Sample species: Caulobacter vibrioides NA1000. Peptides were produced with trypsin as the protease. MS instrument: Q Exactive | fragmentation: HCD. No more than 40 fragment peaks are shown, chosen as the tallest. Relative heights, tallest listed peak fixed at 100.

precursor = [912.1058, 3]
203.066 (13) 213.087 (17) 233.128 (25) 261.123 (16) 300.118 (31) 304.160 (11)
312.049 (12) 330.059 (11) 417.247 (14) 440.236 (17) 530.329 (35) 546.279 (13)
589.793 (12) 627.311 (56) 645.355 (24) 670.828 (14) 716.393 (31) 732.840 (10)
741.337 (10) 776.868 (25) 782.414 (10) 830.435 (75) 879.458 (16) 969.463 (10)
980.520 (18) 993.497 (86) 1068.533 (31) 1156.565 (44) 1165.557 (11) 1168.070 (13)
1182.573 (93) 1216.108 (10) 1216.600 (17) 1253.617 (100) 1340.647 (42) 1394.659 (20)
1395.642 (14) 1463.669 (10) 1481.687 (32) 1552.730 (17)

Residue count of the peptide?
It contains 24 residues.

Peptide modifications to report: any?
No, none to report.

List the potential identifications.
SDTPPDRLSVNPDSPYYNADLLER (high, 99%)

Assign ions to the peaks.
203.07 -> b2; 213.09 -> int PD; 233.13 -> int PY-CO; 261.12 -> int PY; 300.12 -> int PDS; 304.16 -> y2; 417.25 -> y3; 530.33 -> y4; 627.31 -> y10 2+; 645.36 -> y5; 670.83 -> y11 2+; 716.39 -> y6; 732.84 -> b14-NH3 2+; 776.87 -> y13 2+; 830.44 -> y7; 969.46 -> b9; 993.50 -> y8; 1068.53 -> b10; 1156.57 -> y9; 1165.56 -> b11-NH3; 1182.57 -> b11; 1216.11 -> y21 2+; 1216.60 -> y21 2+ isotope; 1253.62 -> y10; 1340.65 -> y11; 1394.66 -> b13; 1463.67 -> b14-H2O; 1481.69 -> b14; 1552.73 -> y13

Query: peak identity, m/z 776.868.
m/z 776.868, ion y13 2+, the last 13 residues (PDSPYYNADLLER), charge 2+.